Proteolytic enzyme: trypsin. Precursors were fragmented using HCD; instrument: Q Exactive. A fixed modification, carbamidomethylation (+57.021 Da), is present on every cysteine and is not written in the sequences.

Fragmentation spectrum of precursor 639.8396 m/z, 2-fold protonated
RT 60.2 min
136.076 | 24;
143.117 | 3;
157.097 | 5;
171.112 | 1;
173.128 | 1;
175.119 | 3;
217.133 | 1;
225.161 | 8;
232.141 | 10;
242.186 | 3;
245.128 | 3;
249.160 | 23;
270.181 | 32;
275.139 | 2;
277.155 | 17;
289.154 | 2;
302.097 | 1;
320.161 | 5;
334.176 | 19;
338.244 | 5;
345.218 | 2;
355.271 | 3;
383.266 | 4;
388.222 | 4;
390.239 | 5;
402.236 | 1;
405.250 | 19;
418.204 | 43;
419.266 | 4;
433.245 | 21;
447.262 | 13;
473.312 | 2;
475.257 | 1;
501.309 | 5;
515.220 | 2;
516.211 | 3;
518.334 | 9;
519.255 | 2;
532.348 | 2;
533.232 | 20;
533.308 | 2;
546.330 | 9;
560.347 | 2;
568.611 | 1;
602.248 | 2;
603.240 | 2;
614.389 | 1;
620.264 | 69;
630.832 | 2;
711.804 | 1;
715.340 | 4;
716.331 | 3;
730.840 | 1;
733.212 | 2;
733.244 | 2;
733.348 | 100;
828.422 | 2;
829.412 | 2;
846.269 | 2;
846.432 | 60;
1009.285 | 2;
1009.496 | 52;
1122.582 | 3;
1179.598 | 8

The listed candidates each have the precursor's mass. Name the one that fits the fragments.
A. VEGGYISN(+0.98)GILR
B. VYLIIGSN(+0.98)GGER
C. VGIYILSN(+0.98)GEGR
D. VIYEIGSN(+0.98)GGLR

Option C. The number of matched b and y ions is 2 for A, 5 for B, 14 for C and 3 for D.

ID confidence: very high
Peak annotations:
ion	m/z
Imm-Y	136.076
GI-CO internal	143.117
b2	157.097
GI internal	171.112
y1	175.119
y2	232.141
a3	242.186
IY-CO internal	249.160
b3	270.181
IY internal	277.155
N(+0.98)GE internal	302.097
GIY internal	334.176
IYI internal	390.239
a4	405.250
y4	418.204
b4	433.245
GIYI internal	447.262
y5-H2O	515.220
a5	518.334
y5	533.232
b5	546.330
y6-H2O	602.248
y6-NH3	603.240
y6	620.264
parent-H2O++	630.832
y7-H2O	715.340
y7	733.348
y8-H2O	828.422
y8-NH3	829.412
y8	846.432
y9	1009.496
y10	1122.582
y11	1179.598